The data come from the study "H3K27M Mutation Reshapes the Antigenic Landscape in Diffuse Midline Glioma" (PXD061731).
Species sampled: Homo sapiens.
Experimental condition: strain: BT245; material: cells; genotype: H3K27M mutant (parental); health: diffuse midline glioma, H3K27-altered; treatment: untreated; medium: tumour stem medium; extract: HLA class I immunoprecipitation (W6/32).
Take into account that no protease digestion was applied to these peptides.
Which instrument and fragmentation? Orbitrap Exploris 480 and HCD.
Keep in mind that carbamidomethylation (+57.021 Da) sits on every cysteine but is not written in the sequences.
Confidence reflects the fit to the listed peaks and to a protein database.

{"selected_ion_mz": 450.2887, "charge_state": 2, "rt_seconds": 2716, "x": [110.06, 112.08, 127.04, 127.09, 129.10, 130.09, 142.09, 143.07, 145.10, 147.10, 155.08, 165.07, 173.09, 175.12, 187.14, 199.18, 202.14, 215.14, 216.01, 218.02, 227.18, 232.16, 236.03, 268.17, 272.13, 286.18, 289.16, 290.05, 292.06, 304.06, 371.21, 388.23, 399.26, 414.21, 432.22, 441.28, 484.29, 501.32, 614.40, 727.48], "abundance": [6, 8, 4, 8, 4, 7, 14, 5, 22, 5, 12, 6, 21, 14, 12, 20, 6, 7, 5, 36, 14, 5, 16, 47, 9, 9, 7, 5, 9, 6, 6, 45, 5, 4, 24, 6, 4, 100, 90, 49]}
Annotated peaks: 145.10 -> a(2); 155.08 -> b(2)-H2O; 173.09 -> b(2); 175.12 -> y(1); 187.14 -> internal TL-CO; 199.18 -> internal LL-CO; 215.14 -> internal TL; 227.18 -> internal LL; 268.17 -> b(3)-H2O; 272.13 -> y(2)-NH3; 286.18 -> b(3); 289.16 -> y(2); 371.21 -> y(3)-NH3; 388.23 -> y(3); 399.26 -> b(4); 441.28 -> prec-H2O++; 484.29 -> y(4)-NH3; 501.32 -> y(4); 614.40 -> y(5); 727.48 -> y(6)
Candidate: ATLLIVNR (confident)
Molecular formula: C40H74N12O11
Calculated mass: 898.5600 Da
Error: +3.2 ppm
Explained intensity: 73%
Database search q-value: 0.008
Protein match: E3 ubiquitin-protein ligase BRE1B (RNF40, O75150)